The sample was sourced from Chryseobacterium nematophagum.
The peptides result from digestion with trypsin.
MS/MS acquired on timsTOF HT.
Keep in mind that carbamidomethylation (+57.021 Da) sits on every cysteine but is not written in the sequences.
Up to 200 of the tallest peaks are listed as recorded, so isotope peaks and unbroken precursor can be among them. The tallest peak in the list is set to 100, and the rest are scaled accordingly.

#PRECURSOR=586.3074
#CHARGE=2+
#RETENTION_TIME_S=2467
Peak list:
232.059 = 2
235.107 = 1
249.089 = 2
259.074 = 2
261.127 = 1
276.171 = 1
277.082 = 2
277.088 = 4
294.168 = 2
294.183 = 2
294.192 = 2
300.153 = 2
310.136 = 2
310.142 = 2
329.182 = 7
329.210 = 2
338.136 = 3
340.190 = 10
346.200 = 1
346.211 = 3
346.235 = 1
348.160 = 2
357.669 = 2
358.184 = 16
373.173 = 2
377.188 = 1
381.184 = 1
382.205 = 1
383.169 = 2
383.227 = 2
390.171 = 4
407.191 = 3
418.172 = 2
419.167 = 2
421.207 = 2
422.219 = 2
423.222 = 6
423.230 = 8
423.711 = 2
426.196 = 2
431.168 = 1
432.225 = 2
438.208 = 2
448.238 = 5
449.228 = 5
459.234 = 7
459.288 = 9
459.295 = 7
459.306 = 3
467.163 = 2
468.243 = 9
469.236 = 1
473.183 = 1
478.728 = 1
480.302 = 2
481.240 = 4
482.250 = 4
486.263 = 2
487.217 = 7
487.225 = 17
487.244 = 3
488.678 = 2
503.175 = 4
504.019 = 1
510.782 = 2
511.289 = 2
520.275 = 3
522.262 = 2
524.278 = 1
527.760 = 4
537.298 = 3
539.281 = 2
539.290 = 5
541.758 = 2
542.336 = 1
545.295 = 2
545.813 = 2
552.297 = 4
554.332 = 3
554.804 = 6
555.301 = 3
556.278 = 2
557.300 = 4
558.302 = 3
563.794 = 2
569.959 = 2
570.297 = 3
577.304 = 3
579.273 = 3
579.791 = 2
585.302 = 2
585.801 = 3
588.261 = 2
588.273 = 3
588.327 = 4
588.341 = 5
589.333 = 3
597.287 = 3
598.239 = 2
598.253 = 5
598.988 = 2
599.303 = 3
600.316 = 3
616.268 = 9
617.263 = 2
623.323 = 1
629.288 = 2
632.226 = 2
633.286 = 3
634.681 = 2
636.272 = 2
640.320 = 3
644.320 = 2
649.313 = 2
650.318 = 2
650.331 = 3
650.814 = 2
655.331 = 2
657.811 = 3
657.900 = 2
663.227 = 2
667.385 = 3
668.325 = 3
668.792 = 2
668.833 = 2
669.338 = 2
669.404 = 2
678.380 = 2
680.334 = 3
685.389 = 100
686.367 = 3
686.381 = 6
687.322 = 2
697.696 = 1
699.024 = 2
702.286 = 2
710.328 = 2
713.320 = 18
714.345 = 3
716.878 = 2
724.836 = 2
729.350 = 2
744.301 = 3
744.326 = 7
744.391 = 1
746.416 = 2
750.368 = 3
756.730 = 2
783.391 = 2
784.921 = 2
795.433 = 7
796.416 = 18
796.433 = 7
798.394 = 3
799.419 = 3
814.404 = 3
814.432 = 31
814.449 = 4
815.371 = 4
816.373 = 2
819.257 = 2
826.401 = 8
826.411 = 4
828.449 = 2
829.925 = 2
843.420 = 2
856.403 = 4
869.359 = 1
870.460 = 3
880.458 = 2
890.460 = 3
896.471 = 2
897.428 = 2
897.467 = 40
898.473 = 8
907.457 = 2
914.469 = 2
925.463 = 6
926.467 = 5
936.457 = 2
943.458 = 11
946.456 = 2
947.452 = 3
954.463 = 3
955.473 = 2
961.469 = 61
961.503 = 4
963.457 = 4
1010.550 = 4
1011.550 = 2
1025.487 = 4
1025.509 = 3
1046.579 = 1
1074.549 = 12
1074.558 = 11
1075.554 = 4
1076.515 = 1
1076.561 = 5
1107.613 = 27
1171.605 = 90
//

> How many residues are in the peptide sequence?
Length: 10 residues.

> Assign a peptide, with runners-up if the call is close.
PIM[+15.9949]EPELQAK
Posterior probability: 99%

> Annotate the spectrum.
int. M[+15.9949]E-18 = 259.074, int. IM[+15.9949] = 261.127, int. M[+15.9949]E = 277.088, b3-64 = 294.183, y3-17 = 329.182, int. PEL = 340.190, y3 = 346.211, b3 = 358.184, int. IM[+15.9949]E = 390.171, b4-64 = 423.222, y4 = 459.295, int. PELQ = 468.243, y8^2+ = 481.240, b4 = 487.225, b5-64 = 520.275, int. PELQA = 539.281, parent-18^2+ = 577.304, y5 = 588.341, y6-18 = 667.385, y6 = 685.389, b6 = 713.320, y7-18 = 796.416, y7 = 814.432, b7 = 826.401, b8-64 = 890.460, y8-64 = 897.467, y8-64 isotope = 898.473, a8 = 926.467, b8-18 = 936.457, y8-18 = 943.458, b8 = 954.463, b8 isotope = 955.473, y8 = 961.469, b9-64 = 961.503, y9-64 = 1010.550, y9-64 isotope = 1011.550, b9 = 1025.487, y9 = 1074.549, y9 isotope = 1075.554, y9 2nd isotope = 1076.561, parent = 1171.605

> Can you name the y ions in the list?
y3, y4, y5, y6, y7, y8 and y9.

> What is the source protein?
T9SS C-terminal target domain-containing protein (D1631_16415, A0A3M7TIM7), residues 94 to 103 (shared; other genes: 1).

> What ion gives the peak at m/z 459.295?
m/z 459.295 = y4; the last 4 residues (LQAK), charge 1+.

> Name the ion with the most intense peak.
m/z 685.389 = y6; the last 6 residues (PELQAK), charge 1+.